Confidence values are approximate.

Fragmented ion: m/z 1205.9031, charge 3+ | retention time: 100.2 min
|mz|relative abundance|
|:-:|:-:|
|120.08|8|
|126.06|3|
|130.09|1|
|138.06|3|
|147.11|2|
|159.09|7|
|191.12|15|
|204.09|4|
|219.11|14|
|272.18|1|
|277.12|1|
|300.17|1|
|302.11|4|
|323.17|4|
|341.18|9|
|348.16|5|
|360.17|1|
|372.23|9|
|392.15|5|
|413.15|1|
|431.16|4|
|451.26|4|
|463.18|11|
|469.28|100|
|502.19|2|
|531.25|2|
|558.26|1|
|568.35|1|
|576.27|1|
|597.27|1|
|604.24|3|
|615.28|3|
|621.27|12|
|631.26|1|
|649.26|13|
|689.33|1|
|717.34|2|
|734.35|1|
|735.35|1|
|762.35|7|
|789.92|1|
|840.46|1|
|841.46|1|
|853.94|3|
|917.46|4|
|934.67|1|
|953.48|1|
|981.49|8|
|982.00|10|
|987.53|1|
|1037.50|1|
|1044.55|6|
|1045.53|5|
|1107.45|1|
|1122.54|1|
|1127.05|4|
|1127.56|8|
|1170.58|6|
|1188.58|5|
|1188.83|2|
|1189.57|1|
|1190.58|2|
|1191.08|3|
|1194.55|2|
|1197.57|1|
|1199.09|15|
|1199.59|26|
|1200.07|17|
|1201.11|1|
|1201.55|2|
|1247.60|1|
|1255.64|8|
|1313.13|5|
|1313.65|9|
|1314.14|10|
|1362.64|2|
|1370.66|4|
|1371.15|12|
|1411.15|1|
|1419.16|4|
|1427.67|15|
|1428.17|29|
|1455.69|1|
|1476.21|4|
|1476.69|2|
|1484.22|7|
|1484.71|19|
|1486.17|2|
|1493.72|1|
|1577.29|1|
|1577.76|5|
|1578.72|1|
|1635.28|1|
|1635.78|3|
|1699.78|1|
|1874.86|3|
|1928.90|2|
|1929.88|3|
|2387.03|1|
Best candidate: AFEDWLNDDLGSYQGAQENRYVGFGNTVPPQK
Confidence: 99%
Molecular formula: C161H231N43O53 | Theoretical neutral mass: 3614.6702 Da | Precursor mass error: +4.8 ppm | Backbone bonds with an ion: 21 of 31 | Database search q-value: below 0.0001 | Protein: ADP-ribosylation factor GTPase-activating protein 1 (Arfgap1, Q9EPJ9) | Protein positions: 163-194
Peak labels:
ion	m/z
y1	147.11
y3	372.23
y4	469.28
y5	568.35
y8	840.46
y9	987.53
y10	1044.55
y16^2	917.46
y18^2	981.49
y19^2	1045.53
y20^2	1127.05
y21^2	1170.58
y22^2	1199.09
y23^2	1255.64
y24^2	1313.13
y25^2	1370.66
y26^2	1427.67
y27^2	1484.22
b2	219.11
b3	348.16
b4	463.18
b5	649.26
b6	762.35
y1-NH3	130.09
y4-H2O	451.26
y22-NH3^2	1190.58
y26-NH3^2	1419.16
b5-H2O	631.26
a2	191.12
a5	621.27
a6	734.35
internal WL-CO	272.18
internal FE	277.12
internal WL	300.17
internal DW	302.11
internal PPQ	323.17
internal FED	392.15
internal EDW-H2O	413.15
internal EDW	431.16
imm. F	120.08
imm. W	159.09
y8 isotope	841.46
y18^2 isotope	982.00
y20^2 isotope	1127.56
y22-NH3^2 isotope	1191.08
y22^2 isotope	1199.59
y26^2 isotope	1428.17
y27^2 isotope	1484.71

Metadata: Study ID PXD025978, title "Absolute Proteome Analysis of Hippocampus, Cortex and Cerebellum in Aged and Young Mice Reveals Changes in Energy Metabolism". The sample was obtained from Mus musculus. Sample details: strain: C57BL/10J; extract: SDS lysate, MED FASP LysC and trypsin digest. enzyme=trypsin. Note that the data were acquired on Q Exactive HF with HCD fragmentation.